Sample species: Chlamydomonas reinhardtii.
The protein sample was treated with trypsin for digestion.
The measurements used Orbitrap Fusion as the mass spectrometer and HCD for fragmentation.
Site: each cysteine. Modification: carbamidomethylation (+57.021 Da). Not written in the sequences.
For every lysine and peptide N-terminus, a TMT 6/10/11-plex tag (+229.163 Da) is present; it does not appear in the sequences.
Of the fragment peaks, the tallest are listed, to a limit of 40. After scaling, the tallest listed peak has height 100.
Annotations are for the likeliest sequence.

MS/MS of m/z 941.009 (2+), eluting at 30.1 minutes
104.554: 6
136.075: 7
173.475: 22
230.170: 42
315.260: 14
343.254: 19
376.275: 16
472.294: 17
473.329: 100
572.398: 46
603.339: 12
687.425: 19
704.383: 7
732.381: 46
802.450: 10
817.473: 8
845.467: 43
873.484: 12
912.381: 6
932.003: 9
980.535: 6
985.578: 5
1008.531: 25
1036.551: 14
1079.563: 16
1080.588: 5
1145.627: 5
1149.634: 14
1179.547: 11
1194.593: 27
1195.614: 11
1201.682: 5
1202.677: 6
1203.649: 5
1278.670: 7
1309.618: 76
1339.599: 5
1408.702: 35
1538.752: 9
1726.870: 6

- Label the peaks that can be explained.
  y1 = 376.28, y2 = 473.33, y3 = 572.40, y4 = 687.43, y5 = 802.45, y6 = 873.48, y7 = 1036.55, y8 = 1149.63, y9 = 1278.67, y11 = 1538.75, b1 = 343.25, b2 = 472.29, b3 = 603.34, b4 = 732.38, b5 = 845.47, b6 = 1008.53, b7 = 1079.56, b8 = 1194.59, b9 = 1309.62, b10 = 1408.70, a1 = 315.26, a4 = 704.38, a5 = 817.47, a6 = 980.54, p-H2O^2 = 932.00, imm(Y) = 136.08, tag ion = 230.17

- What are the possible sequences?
  IEMELYADDVPK 99%

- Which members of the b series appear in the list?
  b1, b2, b3, b4, b5, b6, b7, b8, b9 and b10.

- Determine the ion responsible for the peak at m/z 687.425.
  You are looking at y4 at m/z 687.425, which corresponds to the last 4 residues (DVPK), charge 1+.

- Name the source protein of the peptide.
  Peptidyl-prolyl cis-trans isomerase (cyp1, O65104), residues 20 to 31 (not unique: other genes encoding it, 1).

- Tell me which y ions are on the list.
  y1, y2, y3, y4, y5, y6, y7, y8, y9 and y11.